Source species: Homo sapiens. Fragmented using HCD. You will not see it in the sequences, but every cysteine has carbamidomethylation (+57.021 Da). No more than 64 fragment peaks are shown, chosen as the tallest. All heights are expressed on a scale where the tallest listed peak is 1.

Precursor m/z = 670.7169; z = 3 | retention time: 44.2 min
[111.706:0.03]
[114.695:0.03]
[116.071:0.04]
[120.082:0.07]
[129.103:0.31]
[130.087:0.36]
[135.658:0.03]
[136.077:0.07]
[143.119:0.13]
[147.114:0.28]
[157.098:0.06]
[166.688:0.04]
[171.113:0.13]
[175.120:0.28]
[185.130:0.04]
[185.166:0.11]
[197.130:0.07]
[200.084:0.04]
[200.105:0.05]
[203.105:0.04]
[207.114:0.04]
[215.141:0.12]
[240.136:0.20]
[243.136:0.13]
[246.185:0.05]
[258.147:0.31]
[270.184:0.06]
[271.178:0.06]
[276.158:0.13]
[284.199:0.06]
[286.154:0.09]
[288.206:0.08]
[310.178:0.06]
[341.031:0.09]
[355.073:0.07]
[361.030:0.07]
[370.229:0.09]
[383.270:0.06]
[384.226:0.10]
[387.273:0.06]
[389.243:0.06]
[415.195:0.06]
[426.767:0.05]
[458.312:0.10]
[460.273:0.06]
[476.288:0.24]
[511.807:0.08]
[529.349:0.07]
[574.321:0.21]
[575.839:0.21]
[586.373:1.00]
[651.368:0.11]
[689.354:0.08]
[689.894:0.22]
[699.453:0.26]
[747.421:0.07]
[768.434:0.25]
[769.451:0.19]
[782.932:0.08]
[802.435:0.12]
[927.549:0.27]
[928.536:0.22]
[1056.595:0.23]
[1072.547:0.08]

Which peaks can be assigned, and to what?
175.120 (y1 +R) | 288.206 (y2 +L) | 387.273 (y3 +V) | 458.312 (y4 +A) | 529.349 (y5 +A) | 586.373 (y6 +G) | 699.453 (y7 +L) | 927.549 (y9 +NN) | 1056.595 (y10 +E) | 271.178 (y2-NH3) | 200.105 (int GAA) | 284.199 (int AVL)

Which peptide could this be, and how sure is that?
- KLDGEKAVLENNLGAAVLR (high, 99%)

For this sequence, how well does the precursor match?
Using the theoretical m/z of 670.7163, one obtains an error of +1.0 ppm.

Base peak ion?
The identity of the m/z 586.373 peak is y6: the last 6 residues (GAAVLR), charge 1+.

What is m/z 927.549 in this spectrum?
The ion at m/z 927.549 is y9, corresponding to the last 9 residues (NNLGAAVLR), charge 1+.